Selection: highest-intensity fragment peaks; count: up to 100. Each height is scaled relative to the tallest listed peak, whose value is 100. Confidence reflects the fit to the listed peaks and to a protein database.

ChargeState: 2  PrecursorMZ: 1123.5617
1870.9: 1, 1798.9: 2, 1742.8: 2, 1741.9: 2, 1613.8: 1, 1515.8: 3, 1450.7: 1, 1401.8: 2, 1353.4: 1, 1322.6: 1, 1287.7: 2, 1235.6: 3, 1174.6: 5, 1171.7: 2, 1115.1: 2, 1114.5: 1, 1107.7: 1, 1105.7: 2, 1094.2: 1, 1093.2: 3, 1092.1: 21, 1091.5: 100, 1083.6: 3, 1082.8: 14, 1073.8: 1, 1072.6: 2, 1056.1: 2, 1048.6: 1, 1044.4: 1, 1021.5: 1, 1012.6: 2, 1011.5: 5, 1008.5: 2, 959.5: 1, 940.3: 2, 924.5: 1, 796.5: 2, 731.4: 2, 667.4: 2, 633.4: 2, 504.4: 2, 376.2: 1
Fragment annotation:
504.4	y2
633.4	y3
731.4	b5
796.5	y4
924.5	y5
959.5	b7
1011.5	y6
1012.6	y6 13C
1072.6	b8
1174.6	y7
1235.6	b9
1322.6	b10
1401.8	y9
1450.7	b11
1515.8	y10
1613.8	b12
1742.8	b13
1870.9	b14
Possible sequences: {"[TMT6plex]-AM[Oxidation]GPENNLYSQYEQK[TMT6plex]": 0.99}
PTMs: a TMT 6/10/11-plex tag on the N-terminus, oxidation on M2 and a TMT 6/10/11-plex tag on K15
Matched intensity: 18%
Bonds covered: 10 of 14
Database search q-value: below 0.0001
Protein's organism: Homo sapiens
Measured neutral mass: 2245.109 Da

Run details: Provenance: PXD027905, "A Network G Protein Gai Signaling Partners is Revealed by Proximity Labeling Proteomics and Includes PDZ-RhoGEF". Taxon: Homo sapiens. Protease: trypsin. Spectra from Orbitrap Fusion, fragmentation method CID. The fragment scans are low resolution (about ±0.5 m/z).